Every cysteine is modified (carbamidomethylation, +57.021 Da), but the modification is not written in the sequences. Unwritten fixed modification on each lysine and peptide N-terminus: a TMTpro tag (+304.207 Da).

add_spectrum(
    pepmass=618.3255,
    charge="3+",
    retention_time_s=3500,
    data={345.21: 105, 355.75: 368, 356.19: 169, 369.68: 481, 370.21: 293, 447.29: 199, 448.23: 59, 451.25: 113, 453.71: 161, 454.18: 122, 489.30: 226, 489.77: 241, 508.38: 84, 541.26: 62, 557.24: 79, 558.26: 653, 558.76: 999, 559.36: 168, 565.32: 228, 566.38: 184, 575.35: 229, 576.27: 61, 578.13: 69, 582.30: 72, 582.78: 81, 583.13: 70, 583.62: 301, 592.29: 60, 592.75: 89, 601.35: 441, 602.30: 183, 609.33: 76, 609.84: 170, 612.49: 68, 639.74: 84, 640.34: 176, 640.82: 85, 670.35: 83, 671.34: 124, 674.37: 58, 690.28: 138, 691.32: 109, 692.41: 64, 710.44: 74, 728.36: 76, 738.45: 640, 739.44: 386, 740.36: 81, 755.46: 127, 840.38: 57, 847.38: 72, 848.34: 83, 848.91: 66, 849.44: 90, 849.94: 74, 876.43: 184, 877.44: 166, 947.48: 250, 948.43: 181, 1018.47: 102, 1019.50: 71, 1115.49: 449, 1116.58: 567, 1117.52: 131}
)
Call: AAPGHPAAWDTELGR - confident
Backbone bonds with an ion: 10 of 14
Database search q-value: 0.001
Source protein: Amino acid ABC transporter substrate-binding protein (KY5_4971, A0A291QE60)
Protein positions: 375-389
Species: Streptomyces formicae
Measured neutral mass: 1851.955 Da
Order not fixed by the main ion series: A1-A2, P3-G4, T11-E12, L13-G14
Peak assignments: 345.21 y3 +LGR, 575.35 y5 +TE, 876.43 y7 +WD, 947.48 y8 +A, 1018.47 y9 +A, 1115.49 y10 +P, 558.76 y10^2, 447.29 b2 +AA, 601.35 b4 +PG, 738.45 b5 +H, 369.68 b5^2, 453.71 b7^2 +PA, 489.77 b8^2 +A, 582.78 b9^2 +W, 639.74 b10^2 +D, 840.38 b14^2, 557.24 y5-18, 710.44 a5, 690.28 y6 or b11^2, 612.49 p-18^3, 448.23 b2 M+1, 576.27 y5 M+1, 602.30 b4 M+1, 948.43 y8 M+1, 1019.50 y9 M+1

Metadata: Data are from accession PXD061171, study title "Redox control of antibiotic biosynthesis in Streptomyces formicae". Derived from Streptomyces formicae. Recorded for this sample: material: whole-cell biomass; medium: SFM agar; time: 5 days growth. Peptides were generated by digestion with trypsin. Recorded with CID fragmentation (instrument: Orbitrap Eclipse). Fragment m/z values are accurate only to about 0.5.